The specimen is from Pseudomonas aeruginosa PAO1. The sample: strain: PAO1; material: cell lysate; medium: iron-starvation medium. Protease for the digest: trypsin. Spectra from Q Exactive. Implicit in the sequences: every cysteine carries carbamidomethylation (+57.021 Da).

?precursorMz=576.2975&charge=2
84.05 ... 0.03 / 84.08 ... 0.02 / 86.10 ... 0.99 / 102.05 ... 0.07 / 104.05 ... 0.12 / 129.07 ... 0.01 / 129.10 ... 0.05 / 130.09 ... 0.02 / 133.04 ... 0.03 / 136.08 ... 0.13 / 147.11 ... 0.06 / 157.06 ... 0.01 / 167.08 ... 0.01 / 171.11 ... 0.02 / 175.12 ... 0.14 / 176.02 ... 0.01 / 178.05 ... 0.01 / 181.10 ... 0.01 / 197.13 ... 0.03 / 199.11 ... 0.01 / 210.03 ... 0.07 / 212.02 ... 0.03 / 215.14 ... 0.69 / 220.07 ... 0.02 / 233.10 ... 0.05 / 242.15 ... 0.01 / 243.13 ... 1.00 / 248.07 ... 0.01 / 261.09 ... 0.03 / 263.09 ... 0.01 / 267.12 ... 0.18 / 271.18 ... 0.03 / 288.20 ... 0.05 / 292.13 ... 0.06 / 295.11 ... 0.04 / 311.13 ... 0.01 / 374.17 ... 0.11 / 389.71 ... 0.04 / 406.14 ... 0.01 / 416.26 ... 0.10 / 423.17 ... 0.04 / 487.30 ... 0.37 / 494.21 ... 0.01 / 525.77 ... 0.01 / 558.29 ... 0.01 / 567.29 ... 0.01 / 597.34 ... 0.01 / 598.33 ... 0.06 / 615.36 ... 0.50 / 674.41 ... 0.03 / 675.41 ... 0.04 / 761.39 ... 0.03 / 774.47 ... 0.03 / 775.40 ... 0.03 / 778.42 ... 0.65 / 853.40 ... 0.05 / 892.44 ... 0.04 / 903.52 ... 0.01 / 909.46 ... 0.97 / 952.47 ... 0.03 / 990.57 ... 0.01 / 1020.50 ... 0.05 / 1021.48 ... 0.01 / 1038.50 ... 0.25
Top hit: IEMYQAQIR
P(correct): 99%
Modified residues: none; Chemical formula: C50H82N14O15S; Theoretical neutral mass: 1150.5805 Da; Error: -0.0 ppm; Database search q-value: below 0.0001; Taxon: Pseudomonas aeruginosa; Observed mass: 1150.580 Da; Order taken from the database: none
Matched peaks: 243.13 -> b2, 86.10 -> imm(L/I), 909.46 -> y7, 215.14 -> a2, 778.42 -> y6, 615.36 -> y5, 487.30 -> y4, 1038.50 -> y8, 267.12 -> MY-CO internal, 175.12 -> y1, 136.08 -> imm(Y), 104.05 -> imm(M), 374.17 -> b3, 416.26 -> y3, 102.05 -> imm(E), 598.33 -> y5-NH3, 292.13 -> YQ internal, 1020.50 -> y8-H2O, 288.20 -> y2, 233.10 -> EM-CO internal, 389.71 -> y6(2+), 295.11 -> MY internal, 892.44 -> y7-NH3, 423.17 -> MYQ internal, 761.39 -> y6-NH3, 84.05 -> imm(E-H2O), 271.18 -> y2-NH3, 261.09 -> EM internal, 567.29 -> p-H2O(2+), 494.21 -> MYQA internal, 1021.48 -> y8-NH3, 242.15 -> QI internal